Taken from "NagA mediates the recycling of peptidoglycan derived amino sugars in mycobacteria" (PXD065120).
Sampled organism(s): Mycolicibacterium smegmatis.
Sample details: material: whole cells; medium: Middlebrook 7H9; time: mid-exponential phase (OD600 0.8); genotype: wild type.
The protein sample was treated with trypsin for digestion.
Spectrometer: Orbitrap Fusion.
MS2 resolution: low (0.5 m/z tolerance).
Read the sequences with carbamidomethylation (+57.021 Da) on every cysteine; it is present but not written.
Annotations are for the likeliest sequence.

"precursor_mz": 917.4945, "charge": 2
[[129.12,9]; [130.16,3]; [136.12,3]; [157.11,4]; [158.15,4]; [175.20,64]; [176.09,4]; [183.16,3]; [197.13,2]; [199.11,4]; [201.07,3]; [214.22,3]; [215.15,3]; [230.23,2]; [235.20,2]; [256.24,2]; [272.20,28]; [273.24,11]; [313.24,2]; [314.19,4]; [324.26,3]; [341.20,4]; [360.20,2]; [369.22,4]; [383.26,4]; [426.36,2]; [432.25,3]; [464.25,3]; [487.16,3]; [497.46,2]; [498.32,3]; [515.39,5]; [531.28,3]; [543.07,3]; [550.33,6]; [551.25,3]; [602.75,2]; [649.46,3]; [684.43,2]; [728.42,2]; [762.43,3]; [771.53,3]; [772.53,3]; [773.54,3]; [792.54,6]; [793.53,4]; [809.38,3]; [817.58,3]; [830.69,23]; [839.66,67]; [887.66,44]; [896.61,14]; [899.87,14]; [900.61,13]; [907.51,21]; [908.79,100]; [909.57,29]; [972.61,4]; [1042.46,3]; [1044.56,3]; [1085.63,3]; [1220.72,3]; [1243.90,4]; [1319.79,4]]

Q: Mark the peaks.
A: 175.20 y1, 515.39 y4, 839.66 y14++, 550.33 b4, 792.54 b6, 907.51 b7, 1220.72 b10, 1319.79 b11, 157.11 y1-H2O, 313.24 y2-H2O, 314.19 y2-NH3, 497.46 y4-H2O, 498.32 y4-NH3, 129.12 a1, 230.23 a2, 830.69 b14++ or y14-H2O++, 908.79 p-H2O++, 136.12 immonium Y, 793.53 b6 isotope

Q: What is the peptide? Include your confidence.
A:
1) RTYELEDVTIVPSRR: 99%

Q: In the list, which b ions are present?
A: b4, b6, b7, b10 and b11.

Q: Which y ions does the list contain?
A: y1, y4 and y14.